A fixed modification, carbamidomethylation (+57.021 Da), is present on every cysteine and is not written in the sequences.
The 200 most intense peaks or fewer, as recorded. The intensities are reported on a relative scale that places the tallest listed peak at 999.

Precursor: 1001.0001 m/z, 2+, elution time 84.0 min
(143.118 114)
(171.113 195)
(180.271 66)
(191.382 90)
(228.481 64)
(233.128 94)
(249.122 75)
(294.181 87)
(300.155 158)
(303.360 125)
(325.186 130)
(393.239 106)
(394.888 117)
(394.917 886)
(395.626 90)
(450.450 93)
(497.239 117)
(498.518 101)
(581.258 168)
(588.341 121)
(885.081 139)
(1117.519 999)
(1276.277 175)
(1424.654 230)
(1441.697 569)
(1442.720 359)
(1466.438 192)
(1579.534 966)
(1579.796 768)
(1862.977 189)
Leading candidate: LGLEFPNLPYYIDGDFK
Match confidence: strong
Chemical formula: C97H137N19O27
Precursor mass error: -3.7 ppm
Fragment annotation:
294.18  y2
581.26  y5
1117.52  y9
1441.70  y12
171.11  b2
143.12  a2
300.16  internal GLE
325.19  internal PNL

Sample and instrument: Sample organism: Schistosoma mansoni. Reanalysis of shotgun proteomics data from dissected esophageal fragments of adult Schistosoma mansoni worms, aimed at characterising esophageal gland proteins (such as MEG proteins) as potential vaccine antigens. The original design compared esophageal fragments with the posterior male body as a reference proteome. Conditions of this sample: material: esophageal fragment of adult worm; time: adult, 45 days after mouse infection. The protease here was trypsin. Data acquired on Q Exactive HF.